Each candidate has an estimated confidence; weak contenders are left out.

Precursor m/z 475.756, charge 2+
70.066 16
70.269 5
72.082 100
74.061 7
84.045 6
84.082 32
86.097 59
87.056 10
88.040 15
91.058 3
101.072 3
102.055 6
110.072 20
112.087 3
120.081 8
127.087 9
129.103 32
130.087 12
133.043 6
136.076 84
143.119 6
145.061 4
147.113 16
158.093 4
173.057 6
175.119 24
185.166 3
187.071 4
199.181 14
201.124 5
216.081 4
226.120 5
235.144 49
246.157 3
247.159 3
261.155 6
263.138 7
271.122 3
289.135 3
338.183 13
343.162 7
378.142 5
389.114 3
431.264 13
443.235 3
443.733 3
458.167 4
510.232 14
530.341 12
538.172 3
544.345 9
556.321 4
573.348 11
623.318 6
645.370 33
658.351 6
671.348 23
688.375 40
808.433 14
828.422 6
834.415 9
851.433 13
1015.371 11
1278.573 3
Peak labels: 72.08 immonium V, 86.10 immonium L/I, 87.06 immonium N, 88.04 immonium D, 112.09 immonium R-NH3, 136.08 immonium Y, 158.09 y1-NH3, 175.12 y1, 235.14 a2, 263.14 b2, 343.16 int DNL, 556.32 y4-NH3, 573.35 y4, 671.35 y5-NH3, 688.38 y5, 834.42 y6-NH3, 851.43 y6
Peptide candidates: {"VYDNLK[+43.0058]R": 0.90}
Modified residues: carbamylation on K6
Theoretical neutral mass: 949.4981 Da
Share of listed intensity explained: 53%
Cleavages seen: 4 of 6
Species: Enterobacter cloacae
Observed mass: 949.497 Da
Stretches of unproven order: N4-K6

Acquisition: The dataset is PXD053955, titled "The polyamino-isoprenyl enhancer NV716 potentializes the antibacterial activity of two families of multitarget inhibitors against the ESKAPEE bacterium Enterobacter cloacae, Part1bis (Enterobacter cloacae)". The sample was prepared from Enterobacter cloacae. Sample details: strain: ATCC 23355; material: cell lysate; extract: streptavidin enrichment of click-labelled proteins. The digesting enzyme was trypsin. Instrument | Q Exactive Plus. Fragments with a clear isotope pattern were recalculated as singly charged ions.